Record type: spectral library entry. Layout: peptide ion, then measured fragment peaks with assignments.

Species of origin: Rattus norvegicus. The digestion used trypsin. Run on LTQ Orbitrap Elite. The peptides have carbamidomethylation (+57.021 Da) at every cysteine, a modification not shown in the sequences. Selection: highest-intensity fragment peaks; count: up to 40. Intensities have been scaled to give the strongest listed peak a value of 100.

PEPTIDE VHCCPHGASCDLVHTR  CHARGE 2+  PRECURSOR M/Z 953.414
```
110.071 (12) imm H
166.061 (27)
175.119 (13) y1
178.065 (6)
209.140 (14) a2
220.108 (13)
237.135 (63) b2
276.167 (7) y2
298.098 (7) internal-HC
321.068 (8) internal-CC
397.165 (49) b3
413.225 (19) y3
458.130 (7) internal-HCC
466.185 (17)
512.289 (9) y4
529.204 (11) a4
557.196 (27) b4
625.377 (26) y5
626.797 (20) y11^2+
675.325 (17) y12^2+
675.814 (9)
791.320 (9)
827.346 (7)
835.353 (46) y14^2+
900.435 (6) y7
903.885 (43) y15^2+
944.419 (8) prec-18^2+
944.903 (15) prec-17^2+
987.469 (18) y8
1058.503 (18) y9
1115.526 (58) y10
1252.583 (22) y11
1281.469 (8) b11
1332.630 (6)
1349.636 (100) y12
1394.532 (6) b12
1493.620 (10) b13
1495.623 (6)
1509.671 (29) y13
1669.698 (24) y14
```
Posterior probability: 0.99